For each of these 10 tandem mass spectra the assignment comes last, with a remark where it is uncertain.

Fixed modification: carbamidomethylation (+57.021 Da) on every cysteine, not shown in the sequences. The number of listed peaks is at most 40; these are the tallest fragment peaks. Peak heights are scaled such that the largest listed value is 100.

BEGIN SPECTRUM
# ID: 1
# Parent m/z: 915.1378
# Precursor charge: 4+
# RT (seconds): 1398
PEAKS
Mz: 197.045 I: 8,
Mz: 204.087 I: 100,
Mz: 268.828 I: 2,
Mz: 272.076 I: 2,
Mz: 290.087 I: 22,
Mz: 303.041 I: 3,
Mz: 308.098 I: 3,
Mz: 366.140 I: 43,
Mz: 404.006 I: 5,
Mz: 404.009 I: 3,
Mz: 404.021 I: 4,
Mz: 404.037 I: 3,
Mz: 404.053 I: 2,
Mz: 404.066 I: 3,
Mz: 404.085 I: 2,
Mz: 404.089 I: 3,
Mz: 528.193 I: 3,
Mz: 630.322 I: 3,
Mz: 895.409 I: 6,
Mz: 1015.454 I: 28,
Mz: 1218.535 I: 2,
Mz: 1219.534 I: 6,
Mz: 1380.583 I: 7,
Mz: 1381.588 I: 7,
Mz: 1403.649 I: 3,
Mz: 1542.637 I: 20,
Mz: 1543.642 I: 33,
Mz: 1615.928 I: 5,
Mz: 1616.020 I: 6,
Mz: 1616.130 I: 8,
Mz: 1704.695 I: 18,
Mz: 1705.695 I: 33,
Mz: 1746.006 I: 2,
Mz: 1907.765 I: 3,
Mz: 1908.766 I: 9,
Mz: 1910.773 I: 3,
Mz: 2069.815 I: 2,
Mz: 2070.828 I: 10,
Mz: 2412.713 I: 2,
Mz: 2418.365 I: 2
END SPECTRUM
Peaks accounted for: -
Best candidate: no peptide assigned

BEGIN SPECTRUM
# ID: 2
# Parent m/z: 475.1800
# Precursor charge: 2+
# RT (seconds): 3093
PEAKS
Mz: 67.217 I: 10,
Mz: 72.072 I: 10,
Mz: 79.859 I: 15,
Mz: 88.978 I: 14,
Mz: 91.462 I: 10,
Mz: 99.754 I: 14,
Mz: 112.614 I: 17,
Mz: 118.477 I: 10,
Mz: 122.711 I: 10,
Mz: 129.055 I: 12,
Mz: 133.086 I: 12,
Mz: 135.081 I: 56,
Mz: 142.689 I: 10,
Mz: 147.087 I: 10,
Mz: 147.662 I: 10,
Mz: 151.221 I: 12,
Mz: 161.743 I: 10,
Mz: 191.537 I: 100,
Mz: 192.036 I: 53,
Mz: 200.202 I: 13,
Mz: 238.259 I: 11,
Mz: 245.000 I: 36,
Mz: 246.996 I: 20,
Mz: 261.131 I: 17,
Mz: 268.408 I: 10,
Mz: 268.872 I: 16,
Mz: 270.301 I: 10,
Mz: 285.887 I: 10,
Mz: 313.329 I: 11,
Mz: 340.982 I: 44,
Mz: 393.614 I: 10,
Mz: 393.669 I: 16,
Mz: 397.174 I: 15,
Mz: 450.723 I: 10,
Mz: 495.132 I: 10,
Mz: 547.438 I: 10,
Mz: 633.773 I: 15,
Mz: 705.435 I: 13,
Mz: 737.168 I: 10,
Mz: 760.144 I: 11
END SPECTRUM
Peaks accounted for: -
Best candidate: no confident match

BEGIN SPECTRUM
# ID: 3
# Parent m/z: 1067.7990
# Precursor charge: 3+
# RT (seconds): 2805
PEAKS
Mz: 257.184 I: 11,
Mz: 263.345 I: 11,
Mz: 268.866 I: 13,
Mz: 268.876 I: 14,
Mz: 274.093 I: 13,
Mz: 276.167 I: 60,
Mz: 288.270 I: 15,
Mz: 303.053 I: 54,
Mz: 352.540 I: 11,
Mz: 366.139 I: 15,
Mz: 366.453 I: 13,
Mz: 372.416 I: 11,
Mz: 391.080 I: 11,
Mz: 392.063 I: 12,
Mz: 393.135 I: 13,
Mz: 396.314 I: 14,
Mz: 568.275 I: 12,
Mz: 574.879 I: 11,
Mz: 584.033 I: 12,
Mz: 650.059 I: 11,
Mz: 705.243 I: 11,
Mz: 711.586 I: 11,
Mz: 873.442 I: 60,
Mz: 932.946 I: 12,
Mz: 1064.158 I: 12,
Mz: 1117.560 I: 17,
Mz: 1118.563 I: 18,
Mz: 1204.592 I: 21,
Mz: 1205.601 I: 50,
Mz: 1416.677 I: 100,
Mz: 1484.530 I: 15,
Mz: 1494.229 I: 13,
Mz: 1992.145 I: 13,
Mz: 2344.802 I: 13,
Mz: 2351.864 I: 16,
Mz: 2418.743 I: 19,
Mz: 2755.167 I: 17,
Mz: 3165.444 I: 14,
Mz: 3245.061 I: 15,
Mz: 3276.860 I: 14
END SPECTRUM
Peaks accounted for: 276.167 y2 | 873.442 y9 | 1117.560 y11 | 1204.592 y12 | 1416.677 y14 | 1118.563 y11 isotope
Best candidate: TCNS(ph)PQNSTDSVSDIVPDSPFPGALGSDTR (40%); or T(ph)CNSPQNSTDSVSDIVPDSPFPGALGSDTR (5%)
Localization is not certain.

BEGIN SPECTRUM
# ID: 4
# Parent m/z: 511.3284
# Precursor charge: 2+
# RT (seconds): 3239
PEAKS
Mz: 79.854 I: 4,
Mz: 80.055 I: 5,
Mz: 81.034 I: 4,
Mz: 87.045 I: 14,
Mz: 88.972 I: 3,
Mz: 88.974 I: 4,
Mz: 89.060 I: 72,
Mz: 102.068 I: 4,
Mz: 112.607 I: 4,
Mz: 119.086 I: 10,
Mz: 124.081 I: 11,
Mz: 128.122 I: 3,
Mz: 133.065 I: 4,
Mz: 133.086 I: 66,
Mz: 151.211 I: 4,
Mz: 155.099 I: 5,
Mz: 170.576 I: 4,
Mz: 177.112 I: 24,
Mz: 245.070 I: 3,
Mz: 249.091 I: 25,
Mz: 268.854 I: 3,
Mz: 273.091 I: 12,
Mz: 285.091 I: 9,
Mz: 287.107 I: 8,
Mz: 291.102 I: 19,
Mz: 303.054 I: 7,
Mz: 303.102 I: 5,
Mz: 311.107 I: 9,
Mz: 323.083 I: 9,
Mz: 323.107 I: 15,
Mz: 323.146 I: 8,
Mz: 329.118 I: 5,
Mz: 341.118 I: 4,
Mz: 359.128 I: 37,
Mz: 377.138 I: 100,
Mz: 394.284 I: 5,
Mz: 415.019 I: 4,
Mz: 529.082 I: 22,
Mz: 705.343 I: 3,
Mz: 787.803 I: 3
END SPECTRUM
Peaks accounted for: -
Best candidate: unassigned

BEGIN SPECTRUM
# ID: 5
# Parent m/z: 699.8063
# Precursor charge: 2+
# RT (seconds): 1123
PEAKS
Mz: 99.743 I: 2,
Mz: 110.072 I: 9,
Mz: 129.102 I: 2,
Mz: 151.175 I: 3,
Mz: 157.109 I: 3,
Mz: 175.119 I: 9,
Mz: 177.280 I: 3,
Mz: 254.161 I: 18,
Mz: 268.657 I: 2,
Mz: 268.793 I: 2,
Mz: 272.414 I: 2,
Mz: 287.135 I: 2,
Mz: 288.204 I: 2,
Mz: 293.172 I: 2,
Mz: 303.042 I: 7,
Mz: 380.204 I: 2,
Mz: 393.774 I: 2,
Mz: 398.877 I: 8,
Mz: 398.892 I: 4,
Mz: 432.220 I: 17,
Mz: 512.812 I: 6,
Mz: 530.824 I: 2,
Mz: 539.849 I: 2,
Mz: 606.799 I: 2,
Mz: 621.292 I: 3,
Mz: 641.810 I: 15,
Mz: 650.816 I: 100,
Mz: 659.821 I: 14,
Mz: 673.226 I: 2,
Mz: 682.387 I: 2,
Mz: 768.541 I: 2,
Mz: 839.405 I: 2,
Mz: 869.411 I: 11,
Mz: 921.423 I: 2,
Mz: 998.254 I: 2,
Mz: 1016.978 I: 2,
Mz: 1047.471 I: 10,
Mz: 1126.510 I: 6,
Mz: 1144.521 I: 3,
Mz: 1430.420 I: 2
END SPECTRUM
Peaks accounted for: 175.119 y1 | 432.220 y3 | 921.423 y8 | 254.161 b2 | 157.109 y1-H2O | 287.135 y2-NH3 | 1047.471 y10-H3PO4 | 1144.521 y11-H3PO4 | 293.172 b3-H2O | 380.204 b4-H3PO4 | 869.411 b9-H3PO4 | 1126.510 b11-H3PO4 | 650.816 p-H3PO4²⁺
Best candidate: RPGS(ph)VSSTDQER (80%)

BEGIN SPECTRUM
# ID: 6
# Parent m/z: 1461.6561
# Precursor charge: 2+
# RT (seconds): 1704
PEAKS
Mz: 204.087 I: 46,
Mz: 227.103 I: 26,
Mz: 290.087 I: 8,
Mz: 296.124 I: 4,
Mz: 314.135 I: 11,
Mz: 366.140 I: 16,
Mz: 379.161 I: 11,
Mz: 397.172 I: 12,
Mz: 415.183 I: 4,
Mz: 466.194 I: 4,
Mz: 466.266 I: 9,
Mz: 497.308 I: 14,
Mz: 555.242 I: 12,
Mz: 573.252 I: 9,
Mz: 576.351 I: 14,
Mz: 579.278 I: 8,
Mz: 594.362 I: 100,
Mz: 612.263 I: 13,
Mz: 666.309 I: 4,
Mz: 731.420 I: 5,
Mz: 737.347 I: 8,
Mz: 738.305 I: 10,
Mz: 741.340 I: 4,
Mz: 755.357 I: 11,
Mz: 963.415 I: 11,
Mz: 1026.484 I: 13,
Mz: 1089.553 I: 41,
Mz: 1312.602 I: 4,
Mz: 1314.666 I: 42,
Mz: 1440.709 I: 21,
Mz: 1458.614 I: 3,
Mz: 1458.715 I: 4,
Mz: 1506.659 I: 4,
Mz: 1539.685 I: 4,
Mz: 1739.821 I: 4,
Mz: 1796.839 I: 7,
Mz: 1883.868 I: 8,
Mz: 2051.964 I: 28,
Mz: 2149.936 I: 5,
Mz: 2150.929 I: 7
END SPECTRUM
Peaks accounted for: 497.308 y5 | 594.362 y6 | 731.420 y7 | 1089.553 y10 | 1314.666 y12 | 2149.936 y21 | 1440.709 y14-H3PO4 | 1739.821 y17-H3PO4 | 1796.839 y18-H3PO4 | 1883.868 y19-H3PO4 | 2051.964 y21-H3PO4 | 1026.484 y21-H3PO4²⁺ | 1312.602 y27-H3PO4²⁺ | 755.357 b8-H2O | 227.103 int(PE) | 296.124 int(PES-H2O) | 314.135 int(PES) | 415.183 int(PEST) | 573.252 int(PESTSA) | 2150.929 y21 isotope
Best candidate: SLPESTSAPASGPSDGS(ph)PQPCTHPPGPVK (75%); or SLPESTSAPASGPS(ph)DGSPQPCTHPPGPVK (15%)
Localization is not certain.
Source protein: NF-kappa-B inhibitor epsilon (NFKBIE, O00221)
Residues: 167-195

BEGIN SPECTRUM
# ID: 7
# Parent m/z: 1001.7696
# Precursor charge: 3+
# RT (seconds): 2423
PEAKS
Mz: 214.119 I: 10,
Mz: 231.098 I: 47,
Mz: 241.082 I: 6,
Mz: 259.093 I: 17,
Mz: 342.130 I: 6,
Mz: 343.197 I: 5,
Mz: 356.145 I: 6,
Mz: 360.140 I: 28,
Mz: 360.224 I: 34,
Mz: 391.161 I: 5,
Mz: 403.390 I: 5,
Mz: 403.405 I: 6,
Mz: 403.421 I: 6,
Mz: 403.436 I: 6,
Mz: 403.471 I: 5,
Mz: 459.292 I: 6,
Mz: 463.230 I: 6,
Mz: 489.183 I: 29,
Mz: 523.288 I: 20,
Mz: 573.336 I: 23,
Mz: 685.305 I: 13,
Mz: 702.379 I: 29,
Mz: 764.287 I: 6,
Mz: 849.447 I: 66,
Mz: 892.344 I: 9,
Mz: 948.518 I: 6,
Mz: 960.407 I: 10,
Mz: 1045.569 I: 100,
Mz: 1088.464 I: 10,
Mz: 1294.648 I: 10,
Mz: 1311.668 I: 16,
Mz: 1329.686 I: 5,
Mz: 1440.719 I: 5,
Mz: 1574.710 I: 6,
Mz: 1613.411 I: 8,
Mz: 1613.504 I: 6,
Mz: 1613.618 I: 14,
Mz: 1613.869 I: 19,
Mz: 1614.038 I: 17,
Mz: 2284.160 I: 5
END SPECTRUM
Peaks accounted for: 360.224 y3 | 459.292 y4 | 573.336 y5 | 702.379 y6 | 849.447 y7 | 948.518 y8 | 1045.569 y9 | 523.288 y9²⁺ | 231.098 b2 | 360.140 b3 | 489.183 b4 | 685.305 b6 | 343.197 y3-NH3 | 1329.686 y12-H3PO4 | 342.130 b3-H2O | 214.119 int(NV) | 241.082 int(EE-H2O) | 259.093 int(EE) | 356.145 int(EEP) | 391.161 int(FEN)
Best candidate: TEEEPVSGSSGSWDQS(ph)SQPVFENVNVK (40%); or TEEEPVSGSSGSWDQSS(ph)QPVFENVNVK (25%); or TEEEPVSGS(ph)SGSWDQSSQPVFENVNVK (5%); or TEEEPVSGSSGS(ph)WDQSSQPVFENVNVK (5%)
Localization is not certain.

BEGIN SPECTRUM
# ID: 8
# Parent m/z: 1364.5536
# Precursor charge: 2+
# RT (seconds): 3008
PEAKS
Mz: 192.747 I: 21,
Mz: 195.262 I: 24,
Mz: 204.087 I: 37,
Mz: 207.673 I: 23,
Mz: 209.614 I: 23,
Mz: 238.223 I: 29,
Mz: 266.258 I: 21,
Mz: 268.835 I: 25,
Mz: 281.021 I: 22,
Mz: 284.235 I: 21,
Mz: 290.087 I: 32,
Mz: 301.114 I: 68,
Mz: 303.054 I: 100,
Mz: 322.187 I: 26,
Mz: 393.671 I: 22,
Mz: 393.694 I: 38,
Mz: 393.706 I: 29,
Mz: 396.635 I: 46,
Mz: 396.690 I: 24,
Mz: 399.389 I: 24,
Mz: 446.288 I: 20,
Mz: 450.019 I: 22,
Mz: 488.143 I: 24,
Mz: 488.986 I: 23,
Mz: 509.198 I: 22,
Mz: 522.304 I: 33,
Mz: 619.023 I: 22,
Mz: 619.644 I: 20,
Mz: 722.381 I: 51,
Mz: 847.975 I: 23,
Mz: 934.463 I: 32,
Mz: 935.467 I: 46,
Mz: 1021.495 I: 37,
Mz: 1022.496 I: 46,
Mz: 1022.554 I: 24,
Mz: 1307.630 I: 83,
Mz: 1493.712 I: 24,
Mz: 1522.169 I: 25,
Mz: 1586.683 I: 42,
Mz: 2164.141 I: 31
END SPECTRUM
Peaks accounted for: 322.187 y2 | 522.304 y4 | 722.381 y6 | 934.463 y8 | 1021.495 y9 | 509.198 b5 | 1022.496 y9 isotope
Best candidate: (pyro)-QPNEGSSSQEEEGPS(ph)TSPDAESLFR (40%); or (pyro)-QPNEGSSSQEEEGPST(ph)SPDAESLFR (30%); or (pyro)-QPNEGS(ph)SSQEEEGPSTSPDAESLFR (5%); or (pyro)-QPNEGSS(ph)SQEEEGPSTSPDAESLFR (5%)
Localization is not certain.

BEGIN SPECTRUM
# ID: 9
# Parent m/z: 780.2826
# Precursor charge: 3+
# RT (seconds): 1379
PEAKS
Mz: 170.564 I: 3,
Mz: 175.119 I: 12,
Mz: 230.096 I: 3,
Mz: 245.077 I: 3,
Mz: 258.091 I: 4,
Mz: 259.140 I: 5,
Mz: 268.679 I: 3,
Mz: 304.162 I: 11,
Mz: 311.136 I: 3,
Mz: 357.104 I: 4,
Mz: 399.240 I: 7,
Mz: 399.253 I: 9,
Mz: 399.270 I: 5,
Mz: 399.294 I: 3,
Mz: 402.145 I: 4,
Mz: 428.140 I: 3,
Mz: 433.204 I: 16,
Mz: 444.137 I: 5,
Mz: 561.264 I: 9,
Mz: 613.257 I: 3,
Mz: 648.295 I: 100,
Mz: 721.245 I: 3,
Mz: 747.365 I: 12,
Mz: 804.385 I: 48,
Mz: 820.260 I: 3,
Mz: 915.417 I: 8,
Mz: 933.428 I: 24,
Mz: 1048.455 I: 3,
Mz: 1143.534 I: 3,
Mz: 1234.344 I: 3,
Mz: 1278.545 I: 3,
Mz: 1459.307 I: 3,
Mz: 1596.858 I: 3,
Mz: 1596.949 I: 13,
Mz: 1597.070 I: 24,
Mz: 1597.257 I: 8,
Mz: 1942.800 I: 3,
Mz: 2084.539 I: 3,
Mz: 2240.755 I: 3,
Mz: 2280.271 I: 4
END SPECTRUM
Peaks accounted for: 175.119 y1 | 304.162 y2 | 433.204 y3 | 561.264 y4 | 648.295 y5 | 747.365 y6 | 804.385 y7 | 933.428 y8 | 1048.455 y9 | 402.145 b4 | 915.417 y8-H2O | 230.096 int(PC-CO) | 245.077 int(DE) | 258.091 int(PC)
Best candidate: SGPCSSSSDS(ph)DSGDEGVSQEER (20%); or SGPCSS(ph)SSDSDSGDEGVSQEER (15%); or SGPCS(ph)SSSDSDSGDEGVSQEER (15%); or SGPCSSS(ph)SDSDSGDEGVSQEER (15%)
Localization is not certain.

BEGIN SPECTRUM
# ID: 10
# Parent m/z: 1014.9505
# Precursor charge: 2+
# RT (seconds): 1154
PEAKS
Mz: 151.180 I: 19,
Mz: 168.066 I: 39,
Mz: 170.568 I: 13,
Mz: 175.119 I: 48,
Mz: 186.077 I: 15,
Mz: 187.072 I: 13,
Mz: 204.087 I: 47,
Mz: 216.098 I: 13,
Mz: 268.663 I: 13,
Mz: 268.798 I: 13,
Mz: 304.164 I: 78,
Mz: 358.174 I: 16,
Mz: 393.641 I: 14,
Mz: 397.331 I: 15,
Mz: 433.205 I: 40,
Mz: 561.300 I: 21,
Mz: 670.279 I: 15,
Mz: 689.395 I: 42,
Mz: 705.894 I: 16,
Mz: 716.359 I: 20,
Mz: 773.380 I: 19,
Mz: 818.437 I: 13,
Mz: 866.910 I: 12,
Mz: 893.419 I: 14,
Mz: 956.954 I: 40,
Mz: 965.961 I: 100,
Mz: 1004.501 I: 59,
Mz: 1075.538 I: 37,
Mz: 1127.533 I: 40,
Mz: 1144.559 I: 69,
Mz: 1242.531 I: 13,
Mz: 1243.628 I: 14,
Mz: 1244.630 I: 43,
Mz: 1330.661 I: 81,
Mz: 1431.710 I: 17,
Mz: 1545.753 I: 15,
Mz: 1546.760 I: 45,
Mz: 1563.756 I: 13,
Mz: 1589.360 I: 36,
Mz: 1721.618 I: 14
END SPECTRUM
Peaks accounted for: 175.119 y1 | 304.164 y2 | 433.205 y3 | 561.300 y4 | 689.395 y5 | 818.437 y6 | 1004.501 y8 | 1075.538 y9 | 1242.531 y10 | 1144.559 y10-H3PO4 | 1243.628 y11-H3PO4 | 1330.661 y12-H3PO4 | 1431.710 y13-H3PO4 | 716.359 y13-H3PO4²⁺ | 1545.753 y14-H3PO4 | 773.380 y14-H3PO4²⁺ | 670.279 b8-H2O | 965.961 p-H3PO4²⁺ | 187.072 int(GE) | 216.098 int(NT)
Best candidate: GAAGENTSVS(ph)AGEEKKEER (99%)
PTMs: phosphorylation on S10
Molecular formula: C77H130N25O37P
Intensity explained: 60%
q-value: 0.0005
Source protein: Testis-specific Y-encoded-like protein 5 (TSPYL5, Q86VY4)
Residues: 171-189

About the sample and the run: The sample was obtained from Homo sapiens. The study examines how two DNA damaging agents, etoposide and hydroxyurea, change the phosphorylation of the NF-kB subunit RelA and its binding partners over time in U2OS cells. HA-tagged RelA was immunoprecipitated from cells treated for 30, 60 or 120 min or from DMSO controls, in three biological replicates, and phosphopeptides were quantified label-free. Anti-HA immunoprecipitation of HA-RelA from U2OS lysates, trypsin digestion, TiO2 phosphopeptide enrichment; nanoLC C18 80 min gradient on Q Exactive HF, DDA top 10; Progenesis QI label-free, MASCOT/Proteome Discoverer search. Conditions of this sample: strain: U2OS expressing HA-RelA; material: HA-RelA immunoprecipitate from cell lysate; genotype: stable HA-RelA expression; extract: TiO2 phosphopeptide enrichment; medium: DMEM with 10% fetal bovine serum. Digestion: trypsin. How were the spectra acquired? On Q Exactive HF, using CID.